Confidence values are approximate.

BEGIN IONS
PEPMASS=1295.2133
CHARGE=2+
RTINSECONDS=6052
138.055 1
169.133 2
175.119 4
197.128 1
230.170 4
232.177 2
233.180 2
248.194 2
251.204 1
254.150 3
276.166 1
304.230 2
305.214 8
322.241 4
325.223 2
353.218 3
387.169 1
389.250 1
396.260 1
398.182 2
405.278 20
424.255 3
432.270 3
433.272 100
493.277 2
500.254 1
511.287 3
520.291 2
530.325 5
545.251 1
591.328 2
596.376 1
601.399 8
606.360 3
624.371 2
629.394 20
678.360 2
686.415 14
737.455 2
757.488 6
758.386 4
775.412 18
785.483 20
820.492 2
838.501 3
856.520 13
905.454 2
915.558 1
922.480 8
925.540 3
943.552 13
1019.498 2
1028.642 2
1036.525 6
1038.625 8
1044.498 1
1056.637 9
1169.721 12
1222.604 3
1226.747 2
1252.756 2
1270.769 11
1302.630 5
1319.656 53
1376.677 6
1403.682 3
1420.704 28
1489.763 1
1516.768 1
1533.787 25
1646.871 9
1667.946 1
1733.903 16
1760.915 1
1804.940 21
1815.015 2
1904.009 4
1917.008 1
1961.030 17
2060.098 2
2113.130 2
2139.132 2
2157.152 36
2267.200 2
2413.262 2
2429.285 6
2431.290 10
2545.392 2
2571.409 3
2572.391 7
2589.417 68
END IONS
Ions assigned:
- y1 +R, 175.119
- y2 +T, 276.166
- y3 +I, 389.250
- y4 +M, 520.291
- y5 +A, 591.328
- y6 +S, 678.360
- y7 +P, 775.412
- y8 +F, 922.480
- y9 +N, 1036.525
- y10 +W, 1222.604
- y11 +P, 1319.656
- y12 +T, 1420.704
- y13 +I, 1533.787
- y14 +I, 1646.871
- y15 +S, 1733.903
- y16 +A, 1804.940
- y17 +V, 1904.009
- y18 +G, 1961.030
- y19 +V, 2060.098
- y20 +P, 2157.152
- b1 +(tmtpro)-Q, 433.272
- b2 +P, 530.325
- b3 +V, 629.394
- b4 +G, 686.415
- b5 +V, 785.483
- b6 +A, 856.520
- b7 +S, 943.552
- b8 +I, 1056.637
- b9 +I, 1169.721
- b10 +T, 1270.769
- b13 +PWN, 1667.946
- b14 +F, 1815.015
- y7-NH3, 758.386
- y8-NH3, 905.454
- y9-NH3, 1019.498
- y11-NH3, 1302.630
- y12-NH3, 1403.682
- y13-NH3, 1516.768
- y20-H2O, 2139.132
- b7-H2O, 925.540
- b8-H2O, 1038.625
- b10-H2O, 1252.756
- a1, 405.278
- a3, 601.399
- a5, 757.488
- a7, 915.558
- a8, 1028.642
- precursor, 2589.417
- internal PV-CO, 169.133
- internal PV, 197.128
- internal PVG, 254.150
- internal PVGV, 353.218
- internal PSAM, 387.169
- internal PWN, 398.182
- internal PVGVA, 424.255
- internal PSAMI, 500.254
- internal PVGVAS, 511.287
- internal PWNF, 545.251
- cleaved tag, 305.214
Peptide: (tmtpro)-QPVGVASIITPWNFPSAMITR
Match confidence: very high
Formula: C113[13C]7H190N28[15N]2O31S | Precursor error: +0.4 ppm | Matched intensity: 88% | Residues the ladder does not order: none

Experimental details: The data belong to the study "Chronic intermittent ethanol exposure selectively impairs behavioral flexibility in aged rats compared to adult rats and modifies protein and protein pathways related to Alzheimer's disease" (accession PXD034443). The specimen is from Rattus norvegicus. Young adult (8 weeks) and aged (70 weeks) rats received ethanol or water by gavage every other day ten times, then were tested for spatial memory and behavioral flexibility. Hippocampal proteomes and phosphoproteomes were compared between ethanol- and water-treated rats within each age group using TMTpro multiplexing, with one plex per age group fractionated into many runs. Sample conditions: material: hippocampus; time: aged (70 weeks old at start); tmt mix: ethanol gavage and water gavage rats; fraction: 23. Enzyme used for proteolysis: trypsin. The instrument in this experiment was Q Exactive HF.